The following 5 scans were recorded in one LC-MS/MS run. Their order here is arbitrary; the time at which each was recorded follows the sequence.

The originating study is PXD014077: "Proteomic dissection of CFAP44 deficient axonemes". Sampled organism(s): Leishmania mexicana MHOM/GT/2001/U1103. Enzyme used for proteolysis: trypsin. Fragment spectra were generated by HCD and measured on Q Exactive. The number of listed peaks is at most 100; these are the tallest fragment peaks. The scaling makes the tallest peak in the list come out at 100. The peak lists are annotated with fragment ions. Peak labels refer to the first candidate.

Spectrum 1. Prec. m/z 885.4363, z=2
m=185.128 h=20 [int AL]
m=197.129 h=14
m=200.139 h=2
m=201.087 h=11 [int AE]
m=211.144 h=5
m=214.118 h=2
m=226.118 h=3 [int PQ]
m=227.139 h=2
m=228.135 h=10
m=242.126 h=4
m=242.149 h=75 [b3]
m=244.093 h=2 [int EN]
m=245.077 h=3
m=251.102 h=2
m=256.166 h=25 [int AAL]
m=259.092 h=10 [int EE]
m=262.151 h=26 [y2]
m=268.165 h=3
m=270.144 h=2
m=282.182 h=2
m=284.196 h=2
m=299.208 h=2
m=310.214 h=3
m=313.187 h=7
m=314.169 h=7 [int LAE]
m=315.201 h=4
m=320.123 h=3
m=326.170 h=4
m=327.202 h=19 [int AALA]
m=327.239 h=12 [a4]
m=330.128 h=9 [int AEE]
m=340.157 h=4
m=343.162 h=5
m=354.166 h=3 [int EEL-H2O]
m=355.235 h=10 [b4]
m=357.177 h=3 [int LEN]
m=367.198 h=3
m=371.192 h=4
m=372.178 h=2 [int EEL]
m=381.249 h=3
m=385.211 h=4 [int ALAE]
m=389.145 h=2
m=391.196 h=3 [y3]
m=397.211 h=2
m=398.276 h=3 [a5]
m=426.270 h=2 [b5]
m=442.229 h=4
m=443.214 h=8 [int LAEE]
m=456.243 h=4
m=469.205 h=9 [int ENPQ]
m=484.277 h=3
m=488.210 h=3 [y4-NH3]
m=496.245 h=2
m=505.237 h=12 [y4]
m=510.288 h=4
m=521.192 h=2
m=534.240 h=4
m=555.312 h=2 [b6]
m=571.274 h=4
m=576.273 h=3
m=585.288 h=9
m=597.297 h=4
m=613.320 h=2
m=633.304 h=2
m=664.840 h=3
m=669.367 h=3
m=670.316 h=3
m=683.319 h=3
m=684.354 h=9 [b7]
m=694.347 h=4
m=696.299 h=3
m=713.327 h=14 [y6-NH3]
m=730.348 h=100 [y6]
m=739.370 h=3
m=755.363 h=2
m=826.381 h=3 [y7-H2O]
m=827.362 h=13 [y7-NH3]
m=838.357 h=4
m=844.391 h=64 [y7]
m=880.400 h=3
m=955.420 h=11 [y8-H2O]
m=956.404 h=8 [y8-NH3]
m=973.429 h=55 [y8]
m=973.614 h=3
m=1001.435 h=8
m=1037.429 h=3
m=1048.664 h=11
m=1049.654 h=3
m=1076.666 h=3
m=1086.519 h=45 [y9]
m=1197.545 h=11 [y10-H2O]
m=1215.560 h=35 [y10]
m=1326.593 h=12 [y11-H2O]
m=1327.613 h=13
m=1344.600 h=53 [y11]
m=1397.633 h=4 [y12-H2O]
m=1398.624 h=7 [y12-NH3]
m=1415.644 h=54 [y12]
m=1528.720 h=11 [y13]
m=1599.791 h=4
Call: VAALAEELENPQNESR, 0.99
Retention time: 43.9 min

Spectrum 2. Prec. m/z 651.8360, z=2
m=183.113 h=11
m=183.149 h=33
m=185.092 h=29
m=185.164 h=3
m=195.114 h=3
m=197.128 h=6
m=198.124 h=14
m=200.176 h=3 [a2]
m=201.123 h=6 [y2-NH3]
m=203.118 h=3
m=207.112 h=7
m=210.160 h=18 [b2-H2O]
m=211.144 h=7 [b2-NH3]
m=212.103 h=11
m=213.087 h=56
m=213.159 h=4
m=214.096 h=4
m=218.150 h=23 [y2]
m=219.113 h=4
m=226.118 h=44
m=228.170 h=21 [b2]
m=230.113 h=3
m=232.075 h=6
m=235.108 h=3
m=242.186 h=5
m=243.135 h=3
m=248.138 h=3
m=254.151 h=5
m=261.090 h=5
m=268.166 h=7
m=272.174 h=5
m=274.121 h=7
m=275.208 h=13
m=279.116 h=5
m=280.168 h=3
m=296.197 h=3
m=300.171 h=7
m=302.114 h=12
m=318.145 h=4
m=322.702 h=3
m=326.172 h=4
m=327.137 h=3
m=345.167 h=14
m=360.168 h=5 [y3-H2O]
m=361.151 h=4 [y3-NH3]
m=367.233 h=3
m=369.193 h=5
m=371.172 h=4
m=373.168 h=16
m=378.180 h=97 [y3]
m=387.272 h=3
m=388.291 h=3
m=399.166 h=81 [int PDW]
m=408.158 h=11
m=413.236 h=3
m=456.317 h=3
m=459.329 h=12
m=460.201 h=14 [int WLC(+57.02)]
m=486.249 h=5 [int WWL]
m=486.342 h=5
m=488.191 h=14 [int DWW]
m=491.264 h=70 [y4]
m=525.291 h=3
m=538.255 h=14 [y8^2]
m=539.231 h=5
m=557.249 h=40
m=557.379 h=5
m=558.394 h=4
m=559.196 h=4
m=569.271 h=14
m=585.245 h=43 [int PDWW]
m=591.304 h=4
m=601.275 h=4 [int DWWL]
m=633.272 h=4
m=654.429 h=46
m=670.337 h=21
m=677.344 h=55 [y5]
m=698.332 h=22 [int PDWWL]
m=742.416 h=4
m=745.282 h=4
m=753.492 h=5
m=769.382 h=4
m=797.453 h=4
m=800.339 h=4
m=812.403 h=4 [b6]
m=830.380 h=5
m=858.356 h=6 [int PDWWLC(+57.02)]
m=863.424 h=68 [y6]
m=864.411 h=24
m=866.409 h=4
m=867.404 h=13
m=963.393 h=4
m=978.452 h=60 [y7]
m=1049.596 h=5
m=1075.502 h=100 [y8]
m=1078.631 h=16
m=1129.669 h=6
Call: KVPDWWLC(+57.02)AK, 0.99
Retention time: 52.8 min

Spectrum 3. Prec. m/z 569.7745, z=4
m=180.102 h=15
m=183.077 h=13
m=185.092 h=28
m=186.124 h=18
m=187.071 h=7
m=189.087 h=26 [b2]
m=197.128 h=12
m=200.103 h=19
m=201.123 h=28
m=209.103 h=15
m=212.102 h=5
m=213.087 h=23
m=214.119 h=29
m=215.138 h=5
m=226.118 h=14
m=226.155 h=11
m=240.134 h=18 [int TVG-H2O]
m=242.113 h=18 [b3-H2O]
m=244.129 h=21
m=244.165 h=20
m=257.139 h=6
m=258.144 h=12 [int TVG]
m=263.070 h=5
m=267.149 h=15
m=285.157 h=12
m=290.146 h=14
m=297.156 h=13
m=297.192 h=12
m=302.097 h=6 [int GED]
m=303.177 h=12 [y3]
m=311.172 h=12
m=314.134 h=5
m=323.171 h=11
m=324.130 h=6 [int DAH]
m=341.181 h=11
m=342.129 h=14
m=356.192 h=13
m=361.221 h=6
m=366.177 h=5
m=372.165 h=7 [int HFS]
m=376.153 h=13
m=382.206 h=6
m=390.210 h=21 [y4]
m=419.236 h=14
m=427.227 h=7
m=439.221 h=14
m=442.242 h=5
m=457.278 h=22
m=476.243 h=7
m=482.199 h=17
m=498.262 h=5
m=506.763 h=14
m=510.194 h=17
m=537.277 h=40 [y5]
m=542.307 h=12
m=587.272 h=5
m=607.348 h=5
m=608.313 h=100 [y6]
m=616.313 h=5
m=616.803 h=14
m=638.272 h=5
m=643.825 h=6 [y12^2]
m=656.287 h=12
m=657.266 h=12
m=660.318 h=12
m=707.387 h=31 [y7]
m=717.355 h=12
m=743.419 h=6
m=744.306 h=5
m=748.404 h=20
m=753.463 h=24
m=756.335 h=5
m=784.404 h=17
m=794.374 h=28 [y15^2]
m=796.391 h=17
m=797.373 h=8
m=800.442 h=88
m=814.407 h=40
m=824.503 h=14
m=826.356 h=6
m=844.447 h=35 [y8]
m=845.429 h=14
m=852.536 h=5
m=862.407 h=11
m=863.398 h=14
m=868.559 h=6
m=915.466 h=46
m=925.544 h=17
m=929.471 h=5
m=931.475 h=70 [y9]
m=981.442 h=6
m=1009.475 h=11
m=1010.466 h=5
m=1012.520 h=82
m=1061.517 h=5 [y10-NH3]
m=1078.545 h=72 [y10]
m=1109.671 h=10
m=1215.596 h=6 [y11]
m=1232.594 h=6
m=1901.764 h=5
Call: STAQTTVGEDAHFSHVAFSGAR, 0.99
Probably mixed in: TAAAAAAAALTAPAKPAAAK [z=3] - b3 244.13, y5 457.28, y8 753.46, y9 824.50, y10 925.54, y12 1109.67
Retention time: 36.7 min

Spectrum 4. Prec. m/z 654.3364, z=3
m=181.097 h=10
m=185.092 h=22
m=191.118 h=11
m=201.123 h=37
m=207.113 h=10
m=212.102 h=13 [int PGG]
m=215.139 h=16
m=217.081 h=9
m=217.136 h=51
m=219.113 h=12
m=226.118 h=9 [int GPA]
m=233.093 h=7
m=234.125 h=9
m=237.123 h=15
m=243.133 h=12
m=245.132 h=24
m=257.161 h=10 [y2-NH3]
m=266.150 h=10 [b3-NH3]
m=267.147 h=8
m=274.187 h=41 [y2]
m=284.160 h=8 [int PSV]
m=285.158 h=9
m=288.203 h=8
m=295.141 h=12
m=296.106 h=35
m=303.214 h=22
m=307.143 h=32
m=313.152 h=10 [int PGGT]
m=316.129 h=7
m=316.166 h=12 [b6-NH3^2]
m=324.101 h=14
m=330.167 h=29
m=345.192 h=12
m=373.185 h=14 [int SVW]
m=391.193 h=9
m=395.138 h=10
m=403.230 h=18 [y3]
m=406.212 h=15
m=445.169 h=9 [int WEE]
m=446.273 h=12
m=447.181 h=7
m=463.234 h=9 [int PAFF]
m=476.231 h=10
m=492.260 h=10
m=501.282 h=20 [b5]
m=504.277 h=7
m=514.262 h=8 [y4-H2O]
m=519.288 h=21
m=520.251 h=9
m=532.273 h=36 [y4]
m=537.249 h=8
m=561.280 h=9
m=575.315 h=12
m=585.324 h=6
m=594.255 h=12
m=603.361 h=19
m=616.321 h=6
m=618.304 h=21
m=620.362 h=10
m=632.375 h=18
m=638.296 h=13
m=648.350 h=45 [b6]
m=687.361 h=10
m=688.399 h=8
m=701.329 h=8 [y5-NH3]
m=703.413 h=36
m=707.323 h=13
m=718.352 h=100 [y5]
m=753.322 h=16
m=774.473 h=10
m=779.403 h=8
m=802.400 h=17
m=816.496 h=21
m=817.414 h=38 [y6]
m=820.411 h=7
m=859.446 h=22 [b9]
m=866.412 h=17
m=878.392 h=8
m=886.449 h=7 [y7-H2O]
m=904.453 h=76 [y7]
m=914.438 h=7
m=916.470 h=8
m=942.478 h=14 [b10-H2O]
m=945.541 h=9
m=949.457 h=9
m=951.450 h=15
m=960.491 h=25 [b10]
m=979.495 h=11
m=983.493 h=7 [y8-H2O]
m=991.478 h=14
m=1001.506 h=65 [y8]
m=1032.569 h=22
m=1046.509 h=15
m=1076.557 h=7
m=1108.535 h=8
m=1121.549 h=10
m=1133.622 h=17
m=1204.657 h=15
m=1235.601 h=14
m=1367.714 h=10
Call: KGPAFFPGGTPSVWEEVR, 0.99
Probably mixed in: SLELLDTMVC(+57.02)K [z=2] - b2 201.12, y2 307.14, b3 330.17, y3 406.21, y4 537.25, y5 638.30, y6 753.32, y7 866.41, y8 979.50, y9 1108.54
Retention time: 60.4 min

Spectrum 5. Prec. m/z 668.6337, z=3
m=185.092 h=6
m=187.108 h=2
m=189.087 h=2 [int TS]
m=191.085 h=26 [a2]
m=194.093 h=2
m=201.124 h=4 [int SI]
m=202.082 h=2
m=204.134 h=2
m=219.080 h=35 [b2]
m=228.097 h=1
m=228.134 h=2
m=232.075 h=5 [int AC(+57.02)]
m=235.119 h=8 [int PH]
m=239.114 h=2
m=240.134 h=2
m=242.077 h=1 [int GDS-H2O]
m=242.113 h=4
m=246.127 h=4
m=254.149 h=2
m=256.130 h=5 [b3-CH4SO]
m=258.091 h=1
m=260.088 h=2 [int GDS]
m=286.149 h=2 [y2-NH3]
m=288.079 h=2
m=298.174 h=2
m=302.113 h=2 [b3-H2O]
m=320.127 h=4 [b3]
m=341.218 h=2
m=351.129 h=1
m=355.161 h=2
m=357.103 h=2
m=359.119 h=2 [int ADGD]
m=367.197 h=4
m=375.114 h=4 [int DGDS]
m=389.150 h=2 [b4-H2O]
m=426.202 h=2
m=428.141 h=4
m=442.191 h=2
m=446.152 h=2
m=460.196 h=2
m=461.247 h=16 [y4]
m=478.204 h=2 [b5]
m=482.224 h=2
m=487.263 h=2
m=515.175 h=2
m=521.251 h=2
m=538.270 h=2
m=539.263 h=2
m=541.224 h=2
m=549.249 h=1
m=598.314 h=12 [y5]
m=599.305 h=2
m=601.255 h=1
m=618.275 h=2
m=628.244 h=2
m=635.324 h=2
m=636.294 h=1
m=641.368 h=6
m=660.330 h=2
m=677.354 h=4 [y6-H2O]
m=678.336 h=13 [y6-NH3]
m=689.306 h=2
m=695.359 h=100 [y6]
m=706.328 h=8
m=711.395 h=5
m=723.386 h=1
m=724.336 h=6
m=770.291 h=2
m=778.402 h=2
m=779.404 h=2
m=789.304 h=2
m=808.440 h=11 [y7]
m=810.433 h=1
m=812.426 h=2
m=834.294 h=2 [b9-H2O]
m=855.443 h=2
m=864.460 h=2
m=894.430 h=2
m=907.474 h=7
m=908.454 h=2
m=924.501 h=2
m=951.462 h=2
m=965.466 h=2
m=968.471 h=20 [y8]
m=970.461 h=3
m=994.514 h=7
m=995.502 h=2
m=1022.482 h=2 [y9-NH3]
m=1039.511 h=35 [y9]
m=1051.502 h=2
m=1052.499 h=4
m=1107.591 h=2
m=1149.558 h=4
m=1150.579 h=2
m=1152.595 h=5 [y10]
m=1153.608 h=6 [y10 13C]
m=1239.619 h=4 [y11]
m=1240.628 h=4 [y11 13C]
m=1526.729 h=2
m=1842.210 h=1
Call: M(+15.99)ATSADGDSIAC(+57.02)IPHGTQR, 0.99
Retention time: 30.8 min